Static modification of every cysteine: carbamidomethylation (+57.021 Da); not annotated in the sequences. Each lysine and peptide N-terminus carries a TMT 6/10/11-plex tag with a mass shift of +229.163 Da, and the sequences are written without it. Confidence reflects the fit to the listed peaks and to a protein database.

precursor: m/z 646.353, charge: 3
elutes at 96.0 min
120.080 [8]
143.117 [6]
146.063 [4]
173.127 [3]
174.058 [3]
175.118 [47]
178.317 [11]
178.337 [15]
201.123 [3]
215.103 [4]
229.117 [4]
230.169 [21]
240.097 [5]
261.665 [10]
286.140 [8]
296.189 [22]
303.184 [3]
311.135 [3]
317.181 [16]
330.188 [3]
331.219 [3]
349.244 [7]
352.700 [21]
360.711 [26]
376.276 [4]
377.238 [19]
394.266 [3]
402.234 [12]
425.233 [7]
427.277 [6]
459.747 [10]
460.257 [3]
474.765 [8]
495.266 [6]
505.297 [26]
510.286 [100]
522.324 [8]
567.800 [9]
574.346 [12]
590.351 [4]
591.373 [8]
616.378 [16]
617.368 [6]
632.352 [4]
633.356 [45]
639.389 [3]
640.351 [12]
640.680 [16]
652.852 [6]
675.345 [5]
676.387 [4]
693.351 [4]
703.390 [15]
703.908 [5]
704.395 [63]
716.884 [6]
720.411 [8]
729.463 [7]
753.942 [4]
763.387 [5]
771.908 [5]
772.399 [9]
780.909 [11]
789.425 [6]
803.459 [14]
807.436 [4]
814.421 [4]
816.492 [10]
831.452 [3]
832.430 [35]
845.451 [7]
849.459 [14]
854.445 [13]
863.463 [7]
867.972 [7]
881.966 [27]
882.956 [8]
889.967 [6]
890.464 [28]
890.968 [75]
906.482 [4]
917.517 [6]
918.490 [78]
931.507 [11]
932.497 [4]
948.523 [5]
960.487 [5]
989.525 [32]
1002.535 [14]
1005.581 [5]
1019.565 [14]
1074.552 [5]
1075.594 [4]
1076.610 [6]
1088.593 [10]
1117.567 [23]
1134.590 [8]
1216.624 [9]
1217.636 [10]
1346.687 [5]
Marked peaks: 120.080 immonium F, 175.118 y1, 201.123 int. VE-CO, 215.103 int. VD, 229.117 int. VE, 230.169 cleaved tag, 286.140 int. AVD, 296.189 y4 2+, 331.219 y2, 349.244 a1, 360.711 y5 2+, 377.238 b1, 425.233 y6 2+, 427.277 y3-NH3, 474.765 y7 2+, 505.297 b2, 510.286 y8 2+, 567.800 y9 2+, 574.346 y4-NH3, 591.373 y4, 633.356 b3, 640.351 precursor-H2O 3+, 640.680 precursor-NH3 3+, 652.852 y11 2+, 703.390 y5-NH3, 704.395 b4, 716.884 y12 2+, 720.411 y5, 771.908 y13-H2O 2+, 772.399 y13-NH3 2+, 780.909 y13 2+, 803.459 b5, 831.452 y6-H2O, 832.430 y6-NH3, 849.459 y6, 881.966 b13 2+, 918.490 b6, 931.507 y7-NH3, 948.523 y7, 989.525 b7, 1002.535 y8-NH3, 1019.565 y8, 1088.593 b8, 1117.567 y9-NH3, 1134.590 y9, 1216.624 y10-NH3, 1217.636 b9, 1346.687 b10
Proposed sequence: FQQAVDAVEEFLRR (confidence 99%)
Elemental formula: C84[13C]4H138N23[15N]O25
Bonds covered: 12 of 13
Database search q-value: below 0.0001
Source protein: Cytokine-like nuclear factor N-PAC (GLYR1, Q49A26)
Taxon: Homo sapiens
Measured neutral mass: 1936.037 Da

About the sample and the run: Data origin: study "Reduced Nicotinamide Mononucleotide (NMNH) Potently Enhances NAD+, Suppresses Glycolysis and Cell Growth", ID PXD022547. The biological source of the sample is Homo sapiens. Proteins extracted in 8 M urea, reduced, alkylated, trypsin digested 14 h, TMT sixplex labelled, pooled, desalted, HPLC fractionated; nano-LC-MS/MS on Orbitrap Fusion Lumos in data-dependent acquisition. Sample details: material: cultured cells. The proteins underwent trypsin digestion. Precursors were fragmented using HCD; instrument: Orbitrap Fusion Lumos.